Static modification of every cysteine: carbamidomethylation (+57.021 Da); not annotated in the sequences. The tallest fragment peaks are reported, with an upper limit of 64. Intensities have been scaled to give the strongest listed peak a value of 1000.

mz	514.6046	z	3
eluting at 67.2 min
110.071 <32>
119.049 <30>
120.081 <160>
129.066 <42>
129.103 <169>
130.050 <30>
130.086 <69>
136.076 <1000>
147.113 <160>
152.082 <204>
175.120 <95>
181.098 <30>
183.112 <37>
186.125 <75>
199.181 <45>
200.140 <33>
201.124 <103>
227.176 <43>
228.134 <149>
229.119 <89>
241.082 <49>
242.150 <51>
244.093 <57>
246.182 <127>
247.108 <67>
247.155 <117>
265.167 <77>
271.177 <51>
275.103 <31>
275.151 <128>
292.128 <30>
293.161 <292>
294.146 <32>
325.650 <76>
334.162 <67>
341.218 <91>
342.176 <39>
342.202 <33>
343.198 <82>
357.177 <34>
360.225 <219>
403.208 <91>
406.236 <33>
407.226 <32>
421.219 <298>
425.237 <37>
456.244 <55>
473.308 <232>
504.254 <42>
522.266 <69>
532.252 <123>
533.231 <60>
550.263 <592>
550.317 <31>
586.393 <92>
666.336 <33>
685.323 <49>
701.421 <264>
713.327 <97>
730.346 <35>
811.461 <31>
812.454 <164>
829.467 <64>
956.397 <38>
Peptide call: (+42.01)-HLQEYQDLLNVK
Posterior probability: 0.99
Chemical formula: C69H108N18O22; Precursor error: +2.2 ppm; Share of listed intensity explained: 80%; Species: Homo sapiens; Precursor neutral mass: 1540.792 Da; Residues whose order the peaks leave open: H1-L2
Labelled peaks: 110.071 H immonium; 129.103 y1-H2O; 130.086 y1-NH3; 136.076 Y immonium; 147.113 y1; 152.082 a1; 199.181 int LL-CO; 200.140 int LN-CO; 201.124 int DL-CO; 227.176 int LL; 228.134 int LN; 229.119 int DL; 242.150 int LQ; 244.093 int QD; 246.182 y2; 265.167 a2; 275.151 b2-H2O; 292.128 int YQ; 293.161 b2; 341.218 int LLN; 342.202 int DLL; 343.198 y3-NH3; 357.177 int QDL; 360.225 y3; 403.208 b3-H2O; 406.236 y7-H2O++; 421.219 b3; 456.244 int DLLN; 473.308 y4; 522.266 a4; 532.252 b4-H2O; 533.231 b4-NH3; 550.263 b4; 586.393 y5; 701.421 y6; 713.327 b5; 811.461 y7-H2O; 812.454 y7-NH3

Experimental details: The sample derives from Homo sapiens. Sample conditions: clinical group: histologically normal; time: adult; material: spinal cord; extract: SDS-PAGE gel protein fractionation; method: gel fractionation, LTQ Orbitrap Elite; fraction: 16. Proteolysis was carried out with trypsin. The technique used to fragment the peptides was HCD.